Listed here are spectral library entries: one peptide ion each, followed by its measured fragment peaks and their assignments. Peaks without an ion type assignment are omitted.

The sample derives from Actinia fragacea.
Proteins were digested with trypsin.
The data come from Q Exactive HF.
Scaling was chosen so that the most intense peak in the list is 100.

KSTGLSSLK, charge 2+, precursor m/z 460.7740
129.102 ... 100 "y1-H2O"
147.112 ... 44 "y1"
792.444 ... 39 "y8"
130.086 ... 26 "y1-NH3"
705.410 ... 12 "y7"
452.259 ... 10 "precursor-NH3++"
774.434 ... 8 "b8"
260.196 ... 7 "y2"
604.365 ... 7 "y6"
199.107 ... 6 "b2-NH3"
434.259 ... 6 "y4"
101.107 ... 5 "a1"
359.191 ... 5 "int STGL"
Estimated confidence: 0.99